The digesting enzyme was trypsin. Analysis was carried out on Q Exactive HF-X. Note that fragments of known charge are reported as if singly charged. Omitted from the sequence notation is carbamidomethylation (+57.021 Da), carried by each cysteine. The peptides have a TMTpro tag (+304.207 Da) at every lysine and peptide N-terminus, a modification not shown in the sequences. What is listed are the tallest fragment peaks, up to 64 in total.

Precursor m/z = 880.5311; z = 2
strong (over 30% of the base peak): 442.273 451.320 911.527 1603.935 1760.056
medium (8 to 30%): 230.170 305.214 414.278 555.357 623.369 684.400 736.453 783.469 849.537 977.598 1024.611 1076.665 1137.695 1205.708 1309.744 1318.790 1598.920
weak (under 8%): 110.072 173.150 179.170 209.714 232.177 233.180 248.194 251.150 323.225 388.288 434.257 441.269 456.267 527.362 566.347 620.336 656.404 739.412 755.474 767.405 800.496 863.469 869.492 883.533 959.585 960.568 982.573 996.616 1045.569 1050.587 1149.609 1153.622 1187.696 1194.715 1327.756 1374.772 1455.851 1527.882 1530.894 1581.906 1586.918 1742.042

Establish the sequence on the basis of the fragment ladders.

In neutral form, the 2+ precursor at m/z 880.5311 has a mass of 1759.048 Da.

y series (read from the C-terminus; start 19.018, water plus a proton):
y1 451.320: +432.302 = K(+304.21)
y2 566.347: +115.027 = D
y3 623.369: +57.022 = G
y4 736.453: +113.084 = L/I
y5 849.537: +113.084 = L/I
y6 977.598: +128.061 = Q
y7 1076.665: +99.067 = V
y8 1205.708: +129.043 = E
y9 1318.790: +113.082 = L/I
MH+ minus the last y ion: 441.26 = H with the terminal +304.21

b series | from N-terminus | start H+ (1.007):
b1 442.273: +441.266 = H with the terminal +304.21
b2 555.357: +113.084 = L/I
b3 684.400: +129.043 = E
b4 783.469: +99.069 = V
b5 911.527: +128.058 = Q
b6 1024.611: +113.084 = L/I
b7 1137.695: +113.084 = L/I
b8 1194.715: +57.020 = G
b9 1309.744: +115.029 = D
From the final b ion to the whole peptide (MH+ minus water): 432.30 = K(+304.21)

The peptide HIEVQILGDK is the match, with a theoretical mass of 1759.049 Da. The masses do not tell L from I, so that choice is not read from the ladders.

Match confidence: very strong
Annotation: 451.320 y1 | 566.347 y2 | 623.369 y3 | 736.453 y4 | 849.537 y5 | 977.598 y6 | 1076.665 y7 | 1205.708 y8 | 1318.790 y9 | 442.273 b1 | 555.357 b2 | 684.400 b3 | 783.469 b4 | 911.527 b5 | 456.267 b5^2 | 1024.611 b6 | 1137.695 b7 | 1194.715 b8 | 1309.744 b9 | 959.585 y6-H2O | 960.568 y6-NH3 | 1187.696 y8-H2O | 414.278 a1 | 527.362 a2 | 656.404 a3 | 755.474 a4 | 883.533 a5 | 996.616 a6 | 1760.056 precursor | 110.072 imm(H) | 305.214 intact tag